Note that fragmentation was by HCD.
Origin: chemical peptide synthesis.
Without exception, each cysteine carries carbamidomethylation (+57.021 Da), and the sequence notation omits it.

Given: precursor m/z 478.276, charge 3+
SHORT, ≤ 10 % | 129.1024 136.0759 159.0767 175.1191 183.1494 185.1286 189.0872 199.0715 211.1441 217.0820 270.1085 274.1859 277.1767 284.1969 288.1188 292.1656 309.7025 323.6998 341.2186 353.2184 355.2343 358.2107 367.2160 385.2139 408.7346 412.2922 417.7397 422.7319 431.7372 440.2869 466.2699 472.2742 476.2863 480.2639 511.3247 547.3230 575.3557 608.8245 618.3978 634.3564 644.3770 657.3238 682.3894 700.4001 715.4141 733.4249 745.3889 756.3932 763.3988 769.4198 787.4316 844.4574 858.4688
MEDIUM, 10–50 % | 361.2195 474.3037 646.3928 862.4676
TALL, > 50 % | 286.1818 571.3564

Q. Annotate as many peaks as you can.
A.
immonium Y 136.0759
int AS 159.0767
y1 175.1191
int PL-CO 183.1494
int AL 185.1286
int SE-CO 189.0872
int SE-H2O 199.0715
int PL 211.1441
int SE 217.0820
int ASE-H2O 270.1085
y2 274.1859
y5-H2O++ 277.1767
int ALV 284.1969
y5++ 286.1818
int ASE 288.1188
b2 292.1656
b6++ 323.6998
int ALVA 355.2343
b7-H2O++ 358.2107
y3 361.2195
b7++ 367.2160
y7-H2O++ 385.2139
int KALV 412.2922
b8-H2O++ 422.7319
b8++ 431.7372
precursor-H2O+++ 472.2742
y4 474.3037
b4 476.2863
b9++ 480.2639
y5 571.3564
b5 575.3557
a6 618.3978
b6 646.3928
y6-H2O 682.3894
y6 700.4001
b7-H2O 715.4141
b7 733.4249
y7-H2O 769.4198
y7 787.4316
b8-H2O 844.4574
y8 858.4688
b8 862.4676

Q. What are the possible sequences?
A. YKALVASEPLSVR 99%

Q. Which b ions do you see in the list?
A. b2, b4, b5, b6, b7, b8 and b9.